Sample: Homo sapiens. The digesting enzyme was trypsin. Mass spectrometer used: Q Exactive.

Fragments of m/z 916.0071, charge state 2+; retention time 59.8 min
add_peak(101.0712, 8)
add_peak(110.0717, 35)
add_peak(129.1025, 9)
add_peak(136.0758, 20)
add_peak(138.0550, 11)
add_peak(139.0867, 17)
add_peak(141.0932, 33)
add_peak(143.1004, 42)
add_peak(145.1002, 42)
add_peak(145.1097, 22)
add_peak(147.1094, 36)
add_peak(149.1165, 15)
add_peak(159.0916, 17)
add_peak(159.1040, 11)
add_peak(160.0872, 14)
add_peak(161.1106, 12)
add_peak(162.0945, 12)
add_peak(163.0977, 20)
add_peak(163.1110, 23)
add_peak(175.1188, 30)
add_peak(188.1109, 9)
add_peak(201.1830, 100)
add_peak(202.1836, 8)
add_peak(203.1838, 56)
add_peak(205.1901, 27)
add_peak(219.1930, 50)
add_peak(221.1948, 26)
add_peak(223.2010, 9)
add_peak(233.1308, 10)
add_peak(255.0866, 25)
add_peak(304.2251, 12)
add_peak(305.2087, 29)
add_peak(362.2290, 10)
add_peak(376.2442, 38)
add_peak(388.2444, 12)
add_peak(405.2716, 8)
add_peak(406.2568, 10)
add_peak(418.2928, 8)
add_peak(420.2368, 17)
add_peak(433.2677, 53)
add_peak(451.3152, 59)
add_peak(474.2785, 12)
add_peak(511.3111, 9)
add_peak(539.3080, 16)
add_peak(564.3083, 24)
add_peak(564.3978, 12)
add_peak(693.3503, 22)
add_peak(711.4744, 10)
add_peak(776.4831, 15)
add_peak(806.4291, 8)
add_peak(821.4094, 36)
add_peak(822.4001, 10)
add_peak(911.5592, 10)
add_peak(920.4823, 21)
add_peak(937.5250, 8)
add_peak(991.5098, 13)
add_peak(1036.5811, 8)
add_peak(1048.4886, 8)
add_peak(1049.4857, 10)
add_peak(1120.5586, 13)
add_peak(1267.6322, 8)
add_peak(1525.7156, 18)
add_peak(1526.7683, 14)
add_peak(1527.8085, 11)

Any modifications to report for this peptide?
Yes, it bears an iTRAQ 8-plex tag on the N-terminus, deamidation on Q7 and an iTRAQ 8-plex tag on K10.

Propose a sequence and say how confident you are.
[+304.2054]-QMEQVAQ[+0.9840]FLK[+304.2054]
Reliability: confident, 99%

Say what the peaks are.
ion	m/z
immonium Q	101.0712
intact tag	305.2087
a1	405.2716
b1	433.2677
y1	451.3152
b2	564.3083
y2	564.3978
b3	693.3503
y3	711.4744
b4	821.4094
y5	911.5592
b5	920.4823
b6	991.5098
b7	1120.5586
b8	1267.6322